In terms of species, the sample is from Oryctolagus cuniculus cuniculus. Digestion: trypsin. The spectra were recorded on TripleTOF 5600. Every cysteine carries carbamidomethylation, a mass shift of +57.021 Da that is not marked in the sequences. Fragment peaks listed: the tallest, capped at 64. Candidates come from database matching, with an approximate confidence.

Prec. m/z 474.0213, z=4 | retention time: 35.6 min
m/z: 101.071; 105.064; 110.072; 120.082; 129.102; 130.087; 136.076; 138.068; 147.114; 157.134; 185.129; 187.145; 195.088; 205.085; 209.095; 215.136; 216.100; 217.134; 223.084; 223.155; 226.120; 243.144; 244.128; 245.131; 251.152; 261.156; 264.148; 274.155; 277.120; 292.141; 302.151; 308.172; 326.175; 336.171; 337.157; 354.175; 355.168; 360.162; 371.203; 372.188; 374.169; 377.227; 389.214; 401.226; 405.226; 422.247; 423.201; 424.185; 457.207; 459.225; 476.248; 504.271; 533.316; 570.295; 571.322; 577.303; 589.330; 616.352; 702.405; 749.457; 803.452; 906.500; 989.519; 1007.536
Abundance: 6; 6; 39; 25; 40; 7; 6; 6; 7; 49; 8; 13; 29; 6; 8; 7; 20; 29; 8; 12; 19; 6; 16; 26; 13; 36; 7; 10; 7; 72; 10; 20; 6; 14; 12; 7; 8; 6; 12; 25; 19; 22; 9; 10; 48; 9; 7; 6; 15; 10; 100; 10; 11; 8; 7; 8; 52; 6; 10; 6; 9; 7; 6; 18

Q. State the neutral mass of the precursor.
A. 1892.056 Da, where the mass equals 4 times (m/z − 1.00728).

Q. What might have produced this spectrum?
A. ALPGHLKPFETLLSQNK (99%)

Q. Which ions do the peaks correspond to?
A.
101.07 → imm. Q
110.07 → imm. H
120.08 → imm. F
129.10 → y1-18
130.09 → y1-17
147.11 → y1
157.13 → a2
185.13 → b2
243.14 → y2-18
244.13 → y2-17
261.16 → y2
292.14 → int. PGH
308.17 → int. GHL
371.20 → y3-18
372.19 → y3-17
374.17 → int. PFE
389.21 → y3
405.23 → int. LPGH
459.23 → y4-17
476.25 → y4
533.32 → int. PGHLK
571.32 → y5-18
589.33 → y5
702.41 → y6
803.45 → y7

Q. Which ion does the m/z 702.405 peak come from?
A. The peak at m/z 702.405 belongs to y6, i.e. the last 6 residues (LLSQNK), charge 1+.

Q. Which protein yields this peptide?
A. glutathione transferase (GSTP1, G1U9R0), residues 348 to 364.

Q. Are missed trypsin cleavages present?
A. Missed sites: 0.